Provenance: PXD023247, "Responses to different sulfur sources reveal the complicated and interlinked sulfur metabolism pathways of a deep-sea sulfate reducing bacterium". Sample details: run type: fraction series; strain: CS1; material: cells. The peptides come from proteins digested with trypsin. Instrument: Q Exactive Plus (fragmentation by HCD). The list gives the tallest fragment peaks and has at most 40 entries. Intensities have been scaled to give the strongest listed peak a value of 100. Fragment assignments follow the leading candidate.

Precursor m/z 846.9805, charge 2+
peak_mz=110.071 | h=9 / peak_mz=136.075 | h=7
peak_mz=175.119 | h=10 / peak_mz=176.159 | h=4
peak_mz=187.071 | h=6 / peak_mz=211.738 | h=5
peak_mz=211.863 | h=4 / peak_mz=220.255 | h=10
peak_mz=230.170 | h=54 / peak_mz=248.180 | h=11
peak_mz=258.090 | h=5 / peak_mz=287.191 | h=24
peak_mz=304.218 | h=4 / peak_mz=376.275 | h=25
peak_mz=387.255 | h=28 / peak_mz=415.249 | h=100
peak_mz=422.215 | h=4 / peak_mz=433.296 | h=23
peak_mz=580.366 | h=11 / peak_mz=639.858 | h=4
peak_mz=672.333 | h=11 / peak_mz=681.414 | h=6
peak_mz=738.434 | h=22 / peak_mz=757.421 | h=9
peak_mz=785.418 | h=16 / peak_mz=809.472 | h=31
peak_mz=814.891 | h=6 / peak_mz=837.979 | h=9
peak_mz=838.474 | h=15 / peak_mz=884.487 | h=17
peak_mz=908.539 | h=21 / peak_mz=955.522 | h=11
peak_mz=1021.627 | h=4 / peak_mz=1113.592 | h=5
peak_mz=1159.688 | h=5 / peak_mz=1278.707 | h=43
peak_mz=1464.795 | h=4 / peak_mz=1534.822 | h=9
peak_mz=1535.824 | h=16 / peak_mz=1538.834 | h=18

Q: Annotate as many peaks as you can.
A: y1+ +K(tmt) (376.275); y2+ +G (433.296); y3+ +F (580.366); y4+ +T (681.414); y5+ +G (738.434); y6+ +A (809.472); y7+ +V (908.539); y8+ +I (1021.627); y10+ +PC(cam) (1278.707); y10++ (639.858); b1+ +(tmt)-G (287.191); b2+ +Q (415.249); b4+ +PC(cam) (672.333); b5+ +I (785.418); b6+ +V (884.487); b7+ +A (955.522); b9+ +GT (1113.592); a2+ (387.255); a5+ (757.421); precursor-H2O++ (837.979); internal PC(cam) (258.090); whole tag (230.170); precursor-H2O++ isotope (838.474)

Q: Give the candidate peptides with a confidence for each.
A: (tmt)-GQPC(cam)IVAGTFGK(tmt), confident

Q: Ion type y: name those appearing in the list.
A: y1, y2, y3, y4, y5, y6, y7, y8 and y10.

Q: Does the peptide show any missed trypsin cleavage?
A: There are none.

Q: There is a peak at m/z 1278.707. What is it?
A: Peak at m/z 1278.707, assigned y10+: the last 10 residues (PCIVAGTFGK), charge 1+.